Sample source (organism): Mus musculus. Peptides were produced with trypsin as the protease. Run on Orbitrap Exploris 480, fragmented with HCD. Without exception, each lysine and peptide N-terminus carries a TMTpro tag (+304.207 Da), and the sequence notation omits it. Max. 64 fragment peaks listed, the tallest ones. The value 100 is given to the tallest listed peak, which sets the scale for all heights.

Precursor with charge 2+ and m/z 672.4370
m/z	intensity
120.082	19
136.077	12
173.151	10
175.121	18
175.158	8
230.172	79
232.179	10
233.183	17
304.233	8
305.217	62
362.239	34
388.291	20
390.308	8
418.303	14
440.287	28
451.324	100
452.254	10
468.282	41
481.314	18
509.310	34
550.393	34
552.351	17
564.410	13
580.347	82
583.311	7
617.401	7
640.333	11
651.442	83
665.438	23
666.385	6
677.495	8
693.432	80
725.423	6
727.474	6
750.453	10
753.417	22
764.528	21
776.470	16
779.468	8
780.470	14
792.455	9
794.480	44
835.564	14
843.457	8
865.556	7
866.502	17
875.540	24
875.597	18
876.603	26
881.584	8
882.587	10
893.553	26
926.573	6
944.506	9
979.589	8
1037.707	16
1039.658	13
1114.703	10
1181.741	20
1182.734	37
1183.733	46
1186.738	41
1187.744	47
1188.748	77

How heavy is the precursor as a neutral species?
Result 1342.859 Da; calc: (m/z − 1.00728) × 2.

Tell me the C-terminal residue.
K (lysine).

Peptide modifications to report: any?
No, none to report.

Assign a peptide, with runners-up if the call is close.
GFAITVK
Estimated confidence: almost certain

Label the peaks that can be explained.
120.08 is immonium F, 305.22 is intact tag, 362.24 is b(1)+, 451.32 is y(1)+, 481.31 is a(2)+, 509.31 is b(2)+, 550.39 is y(2)+, 552.35 is a(3)+, 580.35 is b(3)+, 651.44 is y(3)+, 665.44 is a(4)+, 693.43 is b(4)+, 764.53 is y(4)+, 776.47 is b(5)-H2O+, 794.48 is b(5)+, 835.56 is y(5)+, 865.56 is a(6)+, 875.54 is b(6)-H2O+, 893.55 is b(6)+

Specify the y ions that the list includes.
y1, y2, y3, y4 and y5.

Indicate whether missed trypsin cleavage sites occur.
None present.